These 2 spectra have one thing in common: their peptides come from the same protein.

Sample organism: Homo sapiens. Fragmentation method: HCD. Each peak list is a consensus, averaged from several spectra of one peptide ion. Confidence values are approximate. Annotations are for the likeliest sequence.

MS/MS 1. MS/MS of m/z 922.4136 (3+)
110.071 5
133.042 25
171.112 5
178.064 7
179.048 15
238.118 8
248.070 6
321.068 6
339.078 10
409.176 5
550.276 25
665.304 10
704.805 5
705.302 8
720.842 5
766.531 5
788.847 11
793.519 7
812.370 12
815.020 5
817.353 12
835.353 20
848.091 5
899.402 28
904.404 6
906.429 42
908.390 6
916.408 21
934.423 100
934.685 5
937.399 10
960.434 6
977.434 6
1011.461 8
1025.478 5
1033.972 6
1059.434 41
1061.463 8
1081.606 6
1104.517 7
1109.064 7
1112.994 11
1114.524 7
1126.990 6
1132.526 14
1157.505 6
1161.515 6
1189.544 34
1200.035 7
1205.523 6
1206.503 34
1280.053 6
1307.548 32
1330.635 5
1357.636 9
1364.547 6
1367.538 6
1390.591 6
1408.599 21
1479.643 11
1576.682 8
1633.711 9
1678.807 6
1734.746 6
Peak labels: 550.276 y4, 665.304 y5, 812.370 y6, 899.402 y7, 1059.434 y8, 1206.503 y9, 1307.548 y10, 1408.599 y11, 704.805 y11++, 1479.643 y12, 1576.682 y13, 788.847 y13++, 1633.711 y14, 817.353 y14++, 1734.746 y15, 916.408 y16++, 835.353 b7, 934.423 b8, 1132.526 b10, 1189.544 b11, 1357.636 b13, 977.434 b18++, 1390.591 y11-H2O, 409.176 b7-H2O++, 720.842 b14-H2O++, 133.042 a1, 906.429 a8, 1104.517 a10, 248.070 int SC[+57.0215], 705.302 y11++ 13C
Assignment: C[+57.0215]ALRSC[+57.0215]SVPTGPATTFC[+57.0215]SFDKSC[+57.0215]R, probability 0.99

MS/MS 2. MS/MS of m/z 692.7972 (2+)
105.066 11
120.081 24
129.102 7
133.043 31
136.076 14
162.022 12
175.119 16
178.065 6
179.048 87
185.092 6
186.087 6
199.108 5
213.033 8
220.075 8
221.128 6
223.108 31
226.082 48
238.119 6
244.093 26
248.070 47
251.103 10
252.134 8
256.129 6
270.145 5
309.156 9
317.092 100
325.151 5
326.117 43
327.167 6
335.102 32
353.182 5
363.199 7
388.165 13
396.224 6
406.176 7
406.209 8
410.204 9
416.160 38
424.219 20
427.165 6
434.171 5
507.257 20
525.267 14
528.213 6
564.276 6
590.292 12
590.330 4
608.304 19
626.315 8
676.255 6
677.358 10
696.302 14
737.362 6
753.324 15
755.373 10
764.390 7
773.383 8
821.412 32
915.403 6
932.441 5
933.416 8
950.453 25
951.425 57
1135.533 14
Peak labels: 179.048 y1, 326.117 y2, 427.165 y3, 528.213 y4, 696.302 y6, 753.324 y7, 951.425 y9, 248.070 b2, 335.102 b3, 434.171 b4, 933.416 y9-H2O, 317.092 b3-H2O, 416.160 b4-H2O, 220.075 a2, 406.176 a4, 199.108 int PT, 238.119 int PTG-H2O, 252.134 int PAT-H2O, 256.129 int PTG, 270.145 int PAT, 327.167 int TGPA, 353.182 int PTGP, 424.219 int PTGPA, 525.267 int PTGPAT, 120.081 imm F, 133.043 imm C(cam)
Assignment: SC[+57.0215]SVPTGPATTFC[+57.0215], probability 0.99

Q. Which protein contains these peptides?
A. Keratin-associated protein 3-1 (KRTAP3-1, Q9BYR8).

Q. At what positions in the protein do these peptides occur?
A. CALRSCSVPTGPATTFCSFDKSCR (4-27), SCSVPTGPATTFC (8-20).

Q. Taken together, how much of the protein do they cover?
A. They cover 24 of 98 residues (24%).